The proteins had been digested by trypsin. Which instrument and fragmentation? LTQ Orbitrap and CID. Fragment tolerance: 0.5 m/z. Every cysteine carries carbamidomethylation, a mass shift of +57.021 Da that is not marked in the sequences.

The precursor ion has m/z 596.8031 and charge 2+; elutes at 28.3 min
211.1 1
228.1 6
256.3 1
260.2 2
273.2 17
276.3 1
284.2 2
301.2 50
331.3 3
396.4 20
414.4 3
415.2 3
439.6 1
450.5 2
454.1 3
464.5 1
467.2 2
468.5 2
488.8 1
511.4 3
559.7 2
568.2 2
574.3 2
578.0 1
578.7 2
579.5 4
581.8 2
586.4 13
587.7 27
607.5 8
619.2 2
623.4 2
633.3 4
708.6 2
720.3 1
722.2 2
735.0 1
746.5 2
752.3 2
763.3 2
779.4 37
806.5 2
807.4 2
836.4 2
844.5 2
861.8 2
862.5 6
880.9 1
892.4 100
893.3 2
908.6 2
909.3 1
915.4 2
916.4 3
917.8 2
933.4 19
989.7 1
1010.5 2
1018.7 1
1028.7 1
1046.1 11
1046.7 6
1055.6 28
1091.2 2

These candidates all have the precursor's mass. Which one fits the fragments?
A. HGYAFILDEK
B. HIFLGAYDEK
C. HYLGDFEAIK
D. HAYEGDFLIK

Candidate C.

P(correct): 99%
Annotation: 260.2 (y2); 273.2 (a2); 301.2 (b2); 331.3 (y3); 396.4 (b3-18); 414.4 (b3); 568.2 (b5-18); 586.4 (b5); 587.7 (precursor-18^2); 607.5 (y5); 779.4 (y7); 862.5 (b7); 892.4 (y8); 893.3 (y8+i); 915.4 (b8-18); 933.4 (b8); 1046.7 (b9); 1055.6 (y9)